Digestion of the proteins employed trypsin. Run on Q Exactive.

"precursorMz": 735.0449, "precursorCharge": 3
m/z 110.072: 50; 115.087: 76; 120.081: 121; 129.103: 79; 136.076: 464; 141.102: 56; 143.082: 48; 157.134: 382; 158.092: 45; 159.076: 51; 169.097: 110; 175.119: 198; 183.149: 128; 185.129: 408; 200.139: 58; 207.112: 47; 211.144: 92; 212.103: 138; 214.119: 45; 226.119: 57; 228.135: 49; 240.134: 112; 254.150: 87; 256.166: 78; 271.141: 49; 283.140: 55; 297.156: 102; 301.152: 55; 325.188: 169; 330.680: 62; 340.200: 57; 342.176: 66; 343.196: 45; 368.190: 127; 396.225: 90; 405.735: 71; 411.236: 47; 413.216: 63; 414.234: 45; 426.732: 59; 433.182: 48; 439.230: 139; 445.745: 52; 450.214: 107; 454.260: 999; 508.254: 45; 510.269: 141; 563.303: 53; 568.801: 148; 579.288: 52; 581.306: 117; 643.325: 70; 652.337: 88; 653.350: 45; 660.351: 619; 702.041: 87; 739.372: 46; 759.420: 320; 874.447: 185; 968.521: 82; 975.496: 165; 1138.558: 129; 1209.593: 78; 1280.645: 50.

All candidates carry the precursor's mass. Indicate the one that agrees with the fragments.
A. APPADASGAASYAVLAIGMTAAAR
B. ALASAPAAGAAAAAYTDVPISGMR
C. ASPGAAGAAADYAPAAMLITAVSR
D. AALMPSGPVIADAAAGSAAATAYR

Answer: B

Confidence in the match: confident, 99%
Identified fragments:
115.09 → internal-AA-CO
136.08 → imm. Y
141.10 → internal-AP-CO
143.08 → internal-AA
157.13 → a2
158.09 → y1-NH3
159.08 → internal-AS
169.10 → internal-AP
175.12 → y1
183.15 → internal-PI-CO
185.13 → b2
211.14 → internal-PI
214.12 → internal-AAA
240.13 → internal-APA
256.17 → b3
271.14 → internal-AAGA
297.16 → internal-PAAG
325.19 → b4-H2O
330.68 → y6^2
343.20 → b4
396.23 → b5-H2O
414.23 → b5
433.18 → y4-NH3
439.23 → internal-PAAGAA
450.21 → y4
563.30 → y5
643.33 → y6-NH3
660.35 → y6
759.42 → y7
874.45 → y8
975.50 → y9
1138.56 → y10
1209.59 → y11
1280.65 → y12